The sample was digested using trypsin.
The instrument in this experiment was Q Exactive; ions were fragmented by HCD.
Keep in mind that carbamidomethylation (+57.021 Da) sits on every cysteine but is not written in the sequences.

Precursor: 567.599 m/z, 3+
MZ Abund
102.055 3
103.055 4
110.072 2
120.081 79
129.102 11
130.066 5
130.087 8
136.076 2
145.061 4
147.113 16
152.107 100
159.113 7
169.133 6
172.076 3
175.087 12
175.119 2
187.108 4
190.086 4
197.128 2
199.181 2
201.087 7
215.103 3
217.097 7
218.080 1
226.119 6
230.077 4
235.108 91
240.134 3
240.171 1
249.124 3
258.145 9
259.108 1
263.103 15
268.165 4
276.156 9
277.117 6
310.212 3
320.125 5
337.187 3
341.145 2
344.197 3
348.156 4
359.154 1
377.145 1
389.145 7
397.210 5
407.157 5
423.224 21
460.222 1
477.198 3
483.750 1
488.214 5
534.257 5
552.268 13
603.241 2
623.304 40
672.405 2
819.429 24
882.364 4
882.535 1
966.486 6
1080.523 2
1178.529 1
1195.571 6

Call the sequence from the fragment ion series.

The precursor sits at m/z 567.599 with charge 3+, so the neutral mass is 1699.775 Da.

For the y series, read from the C-terminus and start from water plus a proton (19.018):
y1 147.113: +128.095 = K
y2 276.156: +129.043 = E
y3 423.224: +147.068 = F
y4 552.268: +129.044 = E
y5 623.304: +71.036 = A
y(n) 819.429: +196.125 = maybe P + V; order not shown
y(n) 966.486: +147.057 = F
y(n) 1195.571: +229.085 = maybe D + N; order not shown
Difference between MH+ and the last y ion: 505.21 = a stretch of undetermined residues

b series, N-terminal end first, starting from the mass of a proton (1.007):
b2 263.103: +262.096 = maybe D + F, or M + M; order not shown
b3 320.125: +57.022 = G
b4 407.157: +87.032 = S
b(n) 882.364: +475.207 = a stretch of undetermined residues

Given the precursor mass, the b ion at 407.157 and the y ion at 1195.571 break bonds that are 99.06 apart: V

Sequence with mass gaps: [262.096 Da]GSV[229.085 Da]F[196.125 Da]AEFEK.

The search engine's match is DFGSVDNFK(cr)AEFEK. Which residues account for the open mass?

262.096: DF, 262.095 by calculation
229.085: DN, 229.070 by calculation
196.125: K(cr), 196.121 by calculation
The peptide's calculated mass is 1699.773 Da.

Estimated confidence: confident
Fragment annotation: 102.06: imm. E; 120.08: imm. F; 129.10: y1-H2O; 130.09: y1-NH3; 145.06: internal-GS; 147.11: y1; 159.11: internal-SV-CO; 187.11: internal-SV; 201.09: internal-AE; 215.10: internal-VD; 230.08: internal-DN; 235.11: a2; 240.17: internal-K(cr)A-CO; 249.12: internal-EF-CO; 258.15: y2-H2O; 259.11: internal-EF-H2O; 263.10: b2; 268.17: internal-K(cr)A; 276.16: y2; 277.12: internal-EF; 320.13: b3; 344.20: internal-FK(cr); 348.16: internal-AEF; 359.15: internal-GSVD; 377.15: internal-DNF; 389.15: b4-H2O; 397.21: internal-K(cr)AE; 407.16: b4; 423.22: y3; 477.20: internal-AEFE; 483.75: y7++; 488.21: b5-H2O; 534.26: y4-H2O; 552.27: y4; 603.24: b6-H2O; 623.30: y5; 819.43: y6; 882.36: b8; 966.49: y7; 1178.53: y9-NH3; 1195.57: y9